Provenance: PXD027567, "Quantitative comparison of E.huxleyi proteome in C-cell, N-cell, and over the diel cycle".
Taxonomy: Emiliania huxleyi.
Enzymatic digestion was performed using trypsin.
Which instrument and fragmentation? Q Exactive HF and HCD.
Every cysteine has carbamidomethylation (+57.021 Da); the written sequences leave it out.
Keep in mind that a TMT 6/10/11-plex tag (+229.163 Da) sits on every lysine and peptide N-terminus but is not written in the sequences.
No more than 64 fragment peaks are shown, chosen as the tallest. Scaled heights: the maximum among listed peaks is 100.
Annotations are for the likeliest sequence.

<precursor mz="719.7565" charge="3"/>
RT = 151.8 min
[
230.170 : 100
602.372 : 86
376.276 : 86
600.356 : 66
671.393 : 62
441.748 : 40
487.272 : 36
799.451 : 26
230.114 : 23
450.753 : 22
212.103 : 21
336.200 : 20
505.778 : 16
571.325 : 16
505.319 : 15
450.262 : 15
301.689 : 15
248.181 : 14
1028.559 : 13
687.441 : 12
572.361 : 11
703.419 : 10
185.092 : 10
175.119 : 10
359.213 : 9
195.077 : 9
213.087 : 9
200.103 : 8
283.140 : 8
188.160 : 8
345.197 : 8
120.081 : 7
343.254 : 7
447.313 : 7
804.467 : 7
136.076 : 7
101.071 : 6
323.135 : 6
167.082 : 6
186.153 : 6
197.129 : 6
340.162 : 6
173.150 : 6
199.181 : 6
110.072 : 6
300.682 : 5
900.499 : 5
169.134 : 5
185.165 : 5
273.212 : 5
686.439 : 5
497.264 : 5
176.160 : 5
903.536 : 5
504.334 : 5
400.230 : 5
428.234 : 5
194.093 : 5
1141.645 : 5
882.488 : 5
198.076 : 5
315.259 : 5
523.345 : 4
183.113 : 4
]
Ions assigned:
376.276	y1+ +K
505.319	y2+ +E
602.372	y3+ +P
301.689	y3++
703.419	y4+ +T
804.467	y5+ +T
903.536	y6+ +V
359.213	b1+ +E
487.272	b2+ +Q
600.356	b3+ +I
671.393	b4+ +A
799.451	b5+ +Q
900.499	b6+ +T
1028.559	b7+ +Q
1141.645	b8+ +L
882.488	b6-H2O+
572.361	a3+
200.103	int AQ
212.103	int QT-H2O
230.114	int QT
101.071	imm Q
230.170	whole tag
Proposed peptide: EQIAQTQLIVTTPEK (confidence 99%)
PTMs: only the fixed ones; Formula: C90[13C]8H167N21[15N]2O30; Theoretical neutral mass: 2156.2458 Da